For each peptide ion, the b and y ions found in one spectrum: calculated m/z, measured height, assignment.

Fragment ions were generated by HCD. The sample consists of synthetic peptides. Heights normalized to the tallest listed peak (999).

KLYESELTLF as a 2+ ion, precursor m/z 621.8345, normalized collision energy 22
m/z 166.086 (I=619) [y1]
m/z 242.186 (I=20) [b2]
m/z 279.170 (I=410) [y2]
m/z 380.218 (I=60) [y3]
m/z 405.250 (I=30) [b3]
m/z 432.229 (I=20) [b7 2+]
m/z 482.753 (I=230) [b8 2+]
m/z 493.302 (I=20) [y4]
m/z 534.292 (I=60) [b4]
m/z 539.295 (I=90) [b9 2+]
m/z 621.324 (I=140) [b5]
m/z 622.345 (I=90) [y5]
m/z 750.367 (I=90) [b6]
m/z 863.451 (I=260) [b7]
m/z 964.499 (I=999) [b8]
m/z 1001.483 (I=10) [y8]
m/z 1077.583 (I=739) [b9]

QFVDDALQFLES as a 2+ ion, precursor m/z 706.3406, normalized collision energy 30
m/z 106.050 (I=179) [y1]
m/z 235.092 (I=358) [y2]
m/z 276.134 (I=298) [b2]
m/z 348.177 (I=104) [y3]
m/z 375.203 (I=179) [b3]
m/z 490.230 (I=60) [b4]
m/z 495.245 (I=45) [y4]
m/z 676.294 (I=716) [b6]
m/z 789.378 (I=552) [b7]
m/z 917.436 (I=999) [b8]
m/z 1064.505 (I=388) [b9]

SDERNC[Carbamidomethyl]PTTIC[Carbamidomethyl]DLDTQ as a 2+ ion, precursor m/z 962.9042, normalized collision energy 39
m/z 147.076 (I=999) [y1]
m/z 248.124 (I=579) [y2]
m/z 332.109 (I=70) [b3]
m/z 488.210 (I=190) [b4]
m/z 602.253 (I=210) [b5]
m/z 762.284 (I=360) [b6]
m/z 960.384 (I=100) [b8]
m/z 1061.432 (I=320) [b9]
m/z 1174.516 (I=100) [b10]
m/z 1449.573 (I=629) [b12]
m/z 1677.684 (I=130) [b14]

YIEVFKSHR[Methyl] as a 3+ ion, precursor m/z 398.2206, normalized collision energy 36
m/z 163.600 (I=20) [y2 2+]
m/z 189.135 (I=490) [y1]
m/z 207.116 (I=20) [y3 2+]
m/z 271.164 (I=120) [y4 2+]
m/z 277.155 (I=50) [b2]
m/z 326.194 (I=190) [y2]
m/z 344.698 (I=230) [y5 2+]
m/z 394.232 (I=70) [y6 2+]
m/z 406.197 (I=30) [b3]
m/z 413.226 (I=999) [y3]
m/z 458.754 (I=50) [y7 2+]
m/z 515.296 (I=20) [y8 2+]
m/z 541.320 (I=579) [y4]
m/z 688.389 (I=559) [y5]
m/z 787.457 (I=140) [y6]
m/z 916.500 (I=50) [y7]

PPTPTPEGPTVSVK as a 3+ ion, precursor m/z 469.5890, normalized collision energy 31
m/z 147.113 (I=220) [y1]
m/z 195.113 (I=70) [b2]
m/z 246.181 (I=70) [y2]
m/z 296.160 (I=230) [b3]
m/z 315.695 (I=519) [y6 2+]
m/z 333.213 (I=390) [y3]
m/z 344.205 (I=100) [y7 2+]
m/z 393.213 (I=869) [b4]
m/z 432.282 (I=270) [y4]
m/z 457.253 (I=440) [y9 2+]
m/z 494.261 (I=529) [b5]
m/z 507.777 (I=30) [y10 2+]
m/z 533.329 (I=519) [y5]
m/z 630.382 (I=519) [y6]
m/z 687.404 (I=999) [y7]
m/z 720.356 (I=100) [b7]
m/z 777.378 (I=110) [b8]
m/z 816.446 (I=300) [y8]
m/z 913.499 (I=180) [y9]

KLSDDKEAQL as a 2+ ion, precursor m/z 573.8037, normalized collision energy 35
m/z 132.102 (I=424) [y1]
m/z 242.186 (I=424) [b2]
m/z 260.160 (I=121) [y2]
m/z 329.218 (I=151) [b3]
m/z 331.198 (I=61) [y3]
m/z 408.709 (I=61) [b7 2+]
m/z 444.245 (I=272) [b4]
m/z 508.256 (I=121) [b9 2+]
m/z 559.272 (I=333) [b5]
m/z 588.335 (I=121) [y5]
m/z 687.367 (I=30) [b6]
m/z 703.362 (I=242) [y6]
m/z 816.410 (I=121) [b7]
m/z 818.389 (I=182) [y7]
m/z 905.421 (I=999) [y8]
m/z 1018.505 (I=424) [y9]

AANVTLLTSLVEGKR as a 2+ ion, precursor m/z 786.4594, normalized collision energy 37
m/z 143.081 (I=200) [b2]
m/z 175.119 (I=659) [y1]
m/z 257.124 (I=659) [b3]
m/z 356.193 (I=140) [b4]
m/z 360.235 (I=260) [y3]
m/z 457.241 (I=150) [b5]
m/z 489.278 (I=120) [y4]
m/z 570.325 (I=50) [b6]
m/z 588.346 (I=160) [y5]
m/z 701.430 (I=120) [y6]
m/z 788.462 (I=360) [y7]
m/z 889.510 (I=949) [y8]
m/z 1002.594 (I=999) [y9]
m/z 1115.678 (I=659) [y10]
m/z 1216.726 (I=959) [y11]
m/z 1315.794 (I=110) [y12]

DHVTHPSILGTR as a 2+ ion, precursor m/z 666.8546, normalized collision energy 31
m/z 175.119 (I=90) [y1]
m/z 253.093 (I=639) [b2]
m/z 352.162 (I=420) [b3]
m/z 440.754 (I=30) [y8 2+]
m/z 446.272 (I=30) [y4]
m/z 453.209 (I=210) [b4]
m/z 540.812 (I=90) [y10 2+]
m/z 590.268 (I=100) [b5]
m/z 609.341 (I=350) [y11 2+]
m/z 743.441 (I=999) [y7]
m/z 880.500 (I=370) [y8]
m/z 981.548 (I=719) [y9]
m/z 1080.616 (I=220) [y10]

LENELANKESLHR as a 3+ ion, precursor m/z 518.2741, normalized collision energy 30
m/z 175.119 (I=140) [y1]
m/z 243.134 (I=300) [b2]
m/z 312.178 (I=60) [y2]
m/z 357.177 (I=120) [b3]
m/z 385.219 (I=20) [y6 2+]
m/z 425.262 (I=20) [y3]
m/z 442.241 (I=80) [y7 2+]
m/z 477.759 (I=130) [y8 2+]
m/z 486.219 (I=20) [b4]
m/z 512.294 (I=130) [y4]
m/z 534.301 (I=190) [y9 2+]
m/z 598.823 (I=140) [y10 2+]
m/z 641.337 (I=190) [y5]
m/z 655.844 (I=999) [y11 2+]
m/z 720.365 (I=569) [y12 2+]
m/z 769.432 (I=60) [y6]
m/z 883.474 (I=110) [y7]
m/z 954.512 (I=140) [y8]
m/z 1067.596 (I=50) [y9]

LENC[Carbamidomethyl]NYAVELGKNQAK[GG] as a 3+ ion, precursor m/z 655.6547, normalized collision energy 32
m/z 243.134 (I=549) [b2]
m/z 261.156 (I=699) [y1]
m/z 332.193 (I=340) [y2]
m/z 357.177 (I=110) [b3]
m/z 436.751 (I=70) [y7 2+]
m/z 460.251 (I=130) [y3]
m/z 517.208 (I=50) [b4]
m/z 550.807 (I=30) [y9 2+]
m/z 574.294 (I=190) [y4]
m/z 631.250 (I=260) [b5]
m/z 667.857 (I=40) [y11 2+]
m/z 702.389 (I=280) [y5]
m/z 759.411 (I=999) [y6]
m/z 794.314 (I=250) [b6]
m/z 804.894 (I=70) [y13 2+]
m/z 861.915 (I=30) [y14 2+]
m/z 865.351 (I=220) [b7]
m/z 872.495 (I=529) [y7]
m/z 964.419 (I=50) [b8]
m/z 1001.537 (I=480) [y8]
m/z 1093.462 (I=50) [b9]
m/z 1100.606 (I=260) [y9]
m/z 1171.643 (I=190) [y10]
m/z 1334.706 (I=80) [y11]
m/z 1448.749 (I=40) [y12]

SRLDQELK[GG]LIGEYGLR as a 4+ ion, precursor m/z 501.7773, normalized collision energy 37
m/z 175.119 (I=380) [y1]
m/z 244.140 (I=100) [b2]
m/z 254.648 (I=110) [y4 2+]
m/z 288.203 (I=120) [y2]
m/z 345.224 (I=879) [y3]
m/z 357.224 (I=70) [b3]
m/z 472.251 (I=689) [b4]
m/z 508.288 (I=989) [y4]
m/z 542.791 (I=60) [b8 2+]
m/z 581.833 (I=40) [y9 2+]
m/z 600.310 (I=460) [b5]
m/z 637.330 (I=150) [y5]
m/z 694.352 (I=999) [y6]
m/z 729.353 (I=559) [b6]
m/z 807.436 (I=430) [y7]
m/z 824.439 (I=60) [y13 2+]
m/z 842.437 (I=529) [b7]
m/z 920.520 (I=290) [y8]
m/z 1084.575 (I=80) [b8]

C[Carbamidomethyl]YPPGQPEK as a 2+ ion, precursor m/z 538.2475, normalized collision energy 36
m/z 147.113 (I=50) [y1]
m/z 324.101 (I=100) [b2]
m/z 328.174 (I=70) [y6 2+]
m/z 373.208 (I=280) [y3]
m/z 376.701 (I=290) [y7 2+]
m/z 421.154 (I=20) [b3]
m/z 558.288 (I=70) [y5]
m/z 655.341 (I=470) [y6]
m/z 752.394 (I=999) [y7]

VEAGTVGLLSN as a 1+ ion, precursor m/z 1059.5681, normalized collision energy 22
m/z 220.093 (I=30) [y2]
m/z 333.177 (I=30) [y3]
m/z 446.261 (I=20) [y4]
m/z 458.225 (I=80) [b5]
m/z 503.282 (I=270) [y5]
m/z 557.293 (I=330) [b6]
m/z 602.351 (I=230) [y6]
m/z 614.314 (I=140) [b7]
m/z 703.398 (I=60) [y7]
m/z 727.398 (I=719) [b8]
m/z 760.420 (I=150) [y8]
m/z 831.457 (I=280) [y9]
m/z 840.483 (I=999) [b9]
m/z 927.515 (I=380) [b10]
m/z 960.500 (I=20) [y10]

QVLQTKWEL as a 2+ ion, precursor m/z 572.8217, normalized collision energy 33
m/z 132.102 (I=950) [y1]
m/z 228.134 (I=752) [b2]
m/z 341.218 (I=284) [b3]
m/z 447.224 (I=333) [y3]
m/z 507.274 (I=321) [b8 2+]
m/z 575.319 (I=518) [y4]
m/z 676.366 (I=999) [y5]
m/z 804.425 (I=419) [y6]
m/z 917.509 (I=876) [y7]